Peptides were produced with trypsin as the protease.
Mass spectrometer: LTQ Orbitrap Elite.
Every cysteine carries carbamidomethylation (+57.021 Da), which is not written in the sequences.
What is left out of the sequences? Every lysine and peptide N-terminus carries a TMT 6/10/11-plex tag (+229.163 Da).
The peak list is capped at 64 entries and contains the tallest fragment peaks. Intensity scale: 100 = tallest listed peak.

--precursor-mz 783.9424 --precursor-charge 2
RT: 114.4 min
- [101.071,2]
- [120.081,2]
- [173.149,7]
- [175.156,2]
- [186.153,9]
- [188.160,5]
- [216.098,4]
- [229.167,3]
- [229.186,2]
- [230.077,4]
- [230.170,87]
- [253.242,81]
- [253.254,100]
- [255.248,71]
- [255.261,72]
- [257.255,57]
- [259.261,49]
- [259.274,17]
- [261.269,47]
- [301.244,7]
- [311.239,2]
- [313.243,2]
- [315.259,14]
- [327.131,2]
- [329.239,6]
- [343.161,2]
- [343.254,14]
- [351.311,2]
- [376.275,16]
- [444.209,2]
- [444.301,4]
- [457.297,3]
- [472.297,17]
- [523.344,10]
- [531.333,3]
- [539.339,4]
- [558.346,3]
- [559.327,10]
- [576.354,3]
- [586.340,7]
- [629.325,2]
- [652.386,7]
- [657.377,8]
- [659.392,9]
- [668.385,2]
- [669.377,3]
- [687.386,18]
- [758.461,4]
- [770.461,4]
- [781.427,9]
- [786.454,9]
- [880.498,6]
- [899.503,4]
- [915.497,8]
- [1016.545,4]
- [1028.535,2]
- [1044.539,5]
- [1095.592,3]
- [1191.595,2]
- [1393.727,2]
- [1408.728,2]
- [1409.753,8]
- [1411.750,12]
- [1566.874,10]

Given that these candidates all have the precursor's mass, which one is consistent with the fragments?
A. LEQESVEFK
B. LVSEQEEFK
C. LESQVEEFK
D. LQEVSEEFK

LESQVEEFK, listed as C.

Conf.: firm, 99%
Ion assignments: 101.071 -> immonium Q, 120.081 -> immonium F, 230.170 -> cleaved tag, 315.259 -> a1, 343.254 -> b1, 376.275 -> y1, 444.301 -> a2, 472.297 -> b2, 523.344 -> y2, 531.333 -> a3, 559.327 -> b3, 652.386 -> y3, 659.392 -> a4, 669.377 -> b4-H2O, 687.386 -> b4, 758.461 -> a5, 781.427 -> y4, 786.454 -> b5, 880.498 -> y5, 915.497 -> b6, 1016.545 -> a7, 1044.539 -> b7, 1095.592 -> y7, 1566.874 -> p